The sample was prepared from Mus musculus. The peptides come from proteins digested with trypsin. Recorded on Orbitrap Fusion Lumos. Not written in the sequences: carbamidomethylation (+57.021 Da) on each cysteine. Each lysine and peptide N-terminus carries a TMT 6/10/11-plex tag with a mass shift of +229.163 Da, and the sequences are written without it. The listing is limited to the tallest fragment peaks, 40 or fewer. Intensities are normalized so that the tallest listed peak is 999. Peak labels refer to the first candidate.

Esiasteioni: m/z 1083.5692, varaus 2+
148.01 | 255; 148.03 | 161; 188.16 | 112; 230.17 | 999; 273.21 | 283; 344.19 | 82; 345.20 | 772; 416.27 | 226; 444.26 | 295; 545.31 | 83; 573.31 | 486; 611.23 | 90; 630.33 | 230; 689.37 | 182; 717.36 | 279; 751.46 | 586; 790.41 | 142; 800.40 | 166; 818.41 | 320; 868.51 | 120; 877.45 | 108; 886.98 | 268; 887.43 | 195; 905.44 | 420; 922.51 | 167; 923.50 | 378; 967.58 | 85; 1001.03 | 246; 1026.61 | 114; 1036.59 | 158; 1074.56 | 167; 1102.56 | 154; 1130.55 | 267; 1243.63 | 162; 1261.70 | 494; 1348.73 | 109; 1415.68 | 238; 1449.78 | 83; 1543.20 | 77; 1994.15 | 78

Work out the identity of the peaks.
[(230.17, "cleaved tag"), (345.20, "b1"), (416.27, "a2"), (444.26, "b2"), (545.31, "a3"), (573.31, "b3"), (630.33, "b4"), (689.37, "a5"), (717.36, "b5"), (751.46, "y4"), (790.41, "a6"), (800.40, "b6-H2O"), (818.41, "b6"), (868.51, "internal PQIGDK"), (877.45, "a7"), (886.98, "b13++"), (887.43, "b7-H2O"), (905.44, "b7"), (923.50, "y6"), (1001.03, "b15++"), (1036.59, "y7"), (1074.56, "prec-H2O++"), (1102.56, "a9"), (1130.55, "b9"), (1243.63, "b10"), (1261.70, "y9"), (1348.73, "y10"), (1415.68, "b12"), (1449.78, "y11")]

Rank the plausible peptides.
DVEGSTSPQIGDKVEF
Confidence: very high, 99%

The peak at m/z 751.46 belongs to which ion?
The peak at m/z 751.46 belongs to y4, i.e. the last 4 residues (KVEF), charge 1+.

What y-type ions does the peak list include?
y4, y6, y7, y9, y10 and y11.